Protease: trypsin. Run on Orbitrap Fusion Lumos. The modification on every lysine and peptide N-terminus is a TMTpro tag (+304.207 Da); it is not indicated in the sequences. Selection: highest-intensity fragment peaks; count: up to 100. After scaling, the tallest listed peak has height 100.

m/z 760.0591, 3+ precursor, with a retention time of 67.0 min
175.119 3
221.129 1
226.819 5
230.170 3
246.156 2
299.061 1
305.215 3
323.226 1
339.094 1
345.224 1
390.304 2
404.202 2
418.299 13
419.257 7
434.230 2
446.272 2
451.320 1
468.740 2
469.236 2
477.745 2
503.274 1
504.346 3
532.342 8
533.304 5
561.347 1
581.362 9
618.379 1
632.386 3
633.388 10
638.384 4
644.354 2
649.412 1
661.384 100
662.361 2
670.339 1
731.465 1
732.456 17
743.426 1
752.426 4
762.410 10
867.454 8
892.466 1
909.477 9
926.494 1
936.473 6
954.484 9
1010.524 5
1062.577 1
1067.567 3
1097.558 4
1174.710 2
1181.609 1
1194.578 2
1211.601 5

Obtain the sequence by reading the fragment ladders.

Precursor neutral mass is 2277.155 Da (m/z 760.0591, charge state 3+).

y series (read from the C-terminus; start 19.018, water plus a proton):
y1 175.119: +156.101 = R
y2 246.156: +71.037 = A
y3 345.224: +99.068 = V
y4 446.272: +101.048 = T
y5 533.304: +87.032 = S
y7 762.410: +229.106 = possibly Q + T (order not shown)
y8 909.477: +147.067 = F
y9 1010.524: +101.047 = T
y10 1097.558: +87.034 = S
y11 1211.601: +114.043 = N
Between the last y ion and the whole peptide (MH+): 1066.56 = an unread stretch

The b ions, taken from the N-terminus, build up from a proton (1.007):
b1 418.299: +417.292 = L/I with the terminal +304.21
b2 581.362: +163.063 = Y
b3 638.384: +57.022 = G
b4 752.426: +114.042 = N
b5 867.454: +115.028 = D
b6 954.484: +87.030 = S
b7 1067.567: +113.083 = L/I
b8 1181.609: +114.042 = N

That gives LYGNDSLNSTF<gap 229.106>STVAR; these steps do not settle the rest. L is written for L/I.

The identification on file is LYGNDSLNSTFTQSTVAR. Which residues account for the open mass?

TQ weighs 229.106, for the gap of 229.106.
Its calculated mass is 2277.156 Da, and the precursor gives 2277.155.

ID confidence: secure, 99%
Explained peaks: 175.119 -> y1 | 246.156 -> y2 | 305.215 -> intact tag | 345.224 -> y3 | 390.304 -> a1 | 418.299 -> b1 | 446.272 -> y4 | 533.304 -> y5 | 581.362 -> b2 | 638.384 -> b3 | 752.426 -> b4 | 762.410 -> y7 | 867.454 -> b5 | 909.477 -> y8 | 926.494 -> a6 | 936.473 -> b6-H2O | 954.484 -> b6 | 1010.524 -> y9 | 1067.567 -> b7 | 1097.558 -> y10 | 1181.609 -> b8 | 1194.578 -> y11-NH3 | 1211.601 -> y11